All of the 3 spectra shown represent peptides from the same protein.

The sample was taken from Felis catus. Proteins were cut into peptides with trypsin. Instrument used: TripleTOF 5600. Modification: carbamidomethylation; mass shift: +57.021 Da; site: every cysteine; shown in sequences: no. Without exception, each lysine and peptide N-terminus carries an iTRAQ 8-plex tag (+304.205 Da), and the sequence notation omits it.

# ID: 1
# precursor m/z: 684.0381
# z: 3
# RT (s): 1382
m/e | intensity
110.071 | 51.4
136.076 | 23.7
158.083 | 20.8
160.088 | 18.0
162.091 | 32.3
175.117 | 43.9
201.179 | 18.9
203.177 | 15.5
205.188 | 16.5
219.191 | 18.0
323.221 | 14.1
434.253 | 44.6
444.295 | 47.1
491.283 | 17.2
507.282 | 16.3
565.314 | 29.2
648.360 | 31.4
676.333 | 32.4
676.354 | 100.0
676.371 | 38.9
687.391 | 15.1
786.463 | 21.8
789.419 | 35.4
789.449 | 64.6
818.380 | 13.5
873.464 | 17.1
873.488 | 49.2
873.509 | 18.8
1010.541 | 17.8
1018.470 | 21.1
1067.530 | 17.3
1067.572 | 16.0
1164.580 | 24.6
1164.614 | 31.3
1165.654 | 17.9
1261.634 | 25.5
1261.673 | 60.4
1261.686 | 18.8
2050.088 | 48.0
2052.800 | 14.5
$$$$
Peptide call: EGGQLPPGHSVQDGVLR
Conf.: firm, 99%
Fragment ions: 175.117 y1, 444.295 y4, 687.391 y6, 786.463 y7, 873.488 y8, 1010.541 y9, 1067.572 y10, 1164.614 y11, 1261.673 y12, 434.253 b1, 491.283 b2, 676.354 b4, 789.449 b5, 873.464 b15-NH3(2+), 110.071 immonium H

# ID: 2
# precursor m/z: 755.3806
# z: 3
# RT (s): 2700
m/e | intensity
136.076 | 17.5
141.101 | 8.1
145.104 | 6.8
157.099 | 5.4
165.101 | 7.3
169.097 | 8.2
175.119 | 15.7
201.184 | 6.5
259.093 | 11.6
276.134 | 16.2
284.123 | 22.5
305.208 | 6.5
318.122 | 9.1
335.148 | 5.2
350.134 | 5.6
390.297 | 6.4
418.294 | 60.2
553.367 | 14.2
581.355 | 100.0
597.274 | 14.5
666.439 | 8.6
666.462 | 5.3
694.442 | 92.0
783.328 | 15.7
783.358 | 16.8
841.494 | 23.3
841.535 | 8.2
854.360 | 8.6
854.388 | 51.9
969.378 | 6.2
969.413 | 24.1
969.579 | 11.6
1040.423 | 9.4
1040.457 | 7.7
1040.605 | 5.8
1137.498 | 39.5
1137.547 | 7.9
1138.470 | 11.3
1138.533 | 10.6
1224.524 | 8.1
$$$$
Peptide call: LYIFQASPADAGEYVCR
Conf.: firm, 99%
Fragment ions: 175.119 y1, 335.148 y2, 597.274 y4, 783.358 y6, 854.388 y7, 969.413 y8, 1040.457 y9, 1137.498 y10, 1224.524 y11, 418.294 b1, 581.355 b2, 694.442 b3, 969.579 b5, 1040.605 b6, 318.122 y2-NH3, 390.297 a1, 553.367 a2, 666.439 a3, 141.101 internal PA-CO, 169.097 internal PA, 276.134 internal FQ, 284.123 internal PAD, 350.134 internal GEY, 136.076 immonium Y

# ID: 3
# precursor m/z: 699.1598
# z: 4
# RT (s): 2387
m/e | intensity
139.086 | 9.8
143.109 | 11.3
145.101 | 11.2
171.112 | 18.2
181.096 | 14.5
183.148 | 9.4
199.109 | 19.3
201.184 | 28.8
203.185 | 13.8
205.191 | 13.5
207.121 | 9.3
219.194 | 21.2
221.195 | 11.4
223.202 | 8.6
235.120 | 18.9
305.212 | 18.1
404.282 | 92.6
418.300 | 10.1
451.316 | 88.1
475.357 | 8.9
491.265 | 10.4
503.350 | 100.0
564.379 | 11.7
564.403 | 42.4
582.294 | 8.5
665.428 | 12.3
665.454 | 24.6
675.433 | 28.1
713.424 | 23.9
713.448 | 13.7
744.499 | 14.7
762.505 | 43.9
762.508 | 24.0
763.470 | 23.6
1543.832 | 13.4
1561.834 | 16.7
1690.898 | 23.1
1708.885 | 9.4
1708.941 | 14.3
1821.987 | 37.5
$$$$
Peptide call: VVPYFTQTPHSFLPLPTIK
Conf.: firm, 99%
Fragment ions: 451.316 y1, 564.403 y2, 665.454 y3, 762.505 y4, 404.282 b1, 503.350 b2, 763.470 b4, 1561.834 b11, 1821.987 b13, 744.499 y4-H2O, 1543.832 b11-H2O, 1690.898 b12-H2O, 475.357 a2, 171.112 internal TP-CO, 181.096 internal TP-H2O, 199.109 internal TP, 235.120 internal PH, 305.212 whole tag

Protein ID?
Heparan sulfate proteoglycan 2 (HSPG2, A0ABI8AJX6).